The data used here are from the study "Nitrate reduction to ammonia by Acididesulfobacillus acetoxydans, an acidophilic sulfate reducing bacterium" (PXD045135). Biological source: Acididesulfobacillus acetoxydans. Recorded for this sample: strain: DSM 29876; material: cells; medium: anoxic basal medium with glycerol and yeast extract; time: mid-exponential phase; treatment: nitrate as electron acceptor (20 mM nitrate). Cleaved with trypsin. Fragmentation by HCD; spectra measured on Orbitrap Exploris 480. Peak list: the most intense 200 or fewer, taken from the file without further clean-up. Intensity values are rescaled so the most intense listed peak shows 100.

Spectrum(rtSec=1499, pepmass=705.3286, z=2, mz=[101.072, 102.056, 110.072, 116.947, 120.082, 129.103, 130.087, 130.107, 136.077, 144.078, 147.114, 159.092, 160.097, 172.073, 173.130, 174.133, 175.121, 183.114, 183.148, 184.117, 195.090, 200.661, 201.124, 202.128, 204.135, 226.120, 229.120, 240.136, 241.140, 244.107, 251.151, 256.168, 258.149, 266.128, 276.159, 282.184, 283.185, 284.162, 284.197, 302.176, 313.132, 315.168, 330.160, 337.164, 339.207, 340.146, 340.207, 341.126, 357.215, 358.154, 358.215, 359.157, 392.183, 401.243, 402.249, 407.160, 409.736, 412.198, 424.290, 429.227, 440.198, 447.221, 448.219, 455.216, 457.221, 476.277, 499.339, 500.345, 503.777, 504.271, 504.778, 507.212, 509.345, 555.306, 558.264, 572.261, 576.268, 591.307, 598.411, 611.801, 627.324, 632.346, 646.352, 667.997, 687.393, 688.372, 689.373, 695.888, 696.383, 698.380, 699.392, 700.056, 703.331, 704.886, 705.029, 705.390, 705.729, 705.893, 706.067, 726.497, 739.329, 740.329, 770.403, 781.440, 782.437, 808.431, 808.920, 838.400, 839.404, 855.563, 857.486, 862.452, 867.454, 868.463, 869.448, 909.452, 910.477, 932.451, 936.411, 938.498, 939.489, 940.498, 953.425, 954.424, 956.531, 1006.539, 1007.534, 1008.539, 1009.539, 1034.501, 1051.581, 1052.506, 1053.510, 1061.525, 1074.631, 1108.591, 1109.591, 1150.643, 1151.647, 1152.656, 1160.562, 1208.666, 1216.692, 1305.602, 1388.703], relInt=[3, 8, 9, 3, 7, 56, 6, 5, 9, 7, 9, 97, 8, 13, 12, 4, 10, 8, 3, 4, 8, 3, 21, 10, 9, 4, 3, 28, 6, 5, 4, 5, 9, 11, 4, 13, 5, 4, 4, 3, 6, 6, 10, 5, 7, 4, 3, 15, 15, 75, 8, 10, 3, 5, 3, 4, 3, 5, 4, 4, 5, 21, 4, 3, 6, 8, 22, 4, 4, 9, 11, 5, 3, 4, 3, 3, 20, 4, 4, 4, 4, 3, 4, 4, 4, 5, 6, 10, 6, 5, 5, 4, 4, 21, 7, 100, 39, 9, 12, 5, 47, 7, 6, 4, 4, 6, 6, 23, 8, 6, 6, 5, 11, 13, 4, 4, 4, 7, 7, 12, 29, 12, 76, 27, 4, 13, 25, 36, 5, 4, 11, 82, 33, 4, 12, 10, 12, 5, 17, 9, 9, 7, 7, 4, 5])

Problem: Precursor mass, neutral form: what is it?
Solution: Mass (neutral) 1408.643 Da, computed as (m/z − 1.00728) × 2.

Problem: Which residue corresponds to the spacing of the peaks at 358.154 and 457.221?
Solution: Gap: 99.067 | Match: valine (V) | Residue mass: 99.068

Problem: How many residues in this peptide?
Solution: Residues: 12.

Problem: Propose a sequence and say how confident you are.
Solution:
1. NGWVDVYENEGK: 0.99

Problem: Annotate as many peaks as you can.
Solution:
147.114  y1
204.135  y2
447.221  y4
576.268  y5
739.329  y6
838.400  y7
953.425  y8
1052.506  y9
172.073  b2
358.154  b3
457.221  b4
129.103  y1-H2O
130.087  y1-NH3
315.168  y3-H2O
558.264  y5-H2O
936.411  y8-NH3
1034.501  y9-H2O
340.146  b3-H2O
341.126  b3-NH3
440.198  b4-NH3
144.078  a2
330.160  a3
429.227  a4
392.183  int. VYE
407.160  int. YEN
507.212  int. DVYE
102.056  E immonium
136.077  Y immonium
159.092  W immonium
130.107  y1-H2O M+1
160.097  W immonium M+1
359.157  b3 M+1
740.329  y6 M+1
839.404  y7 M+1
954.424  y8 M+1
1053.510  y9 M+1
Looks chimeric with: EKVLAYLDTVEK, charge 2, m/z 704.39; its peaks: b2 258.149, y2 276.159, b3 357.215, y4 476.277, y7 867.454, y9 1051.581, y10 1150.643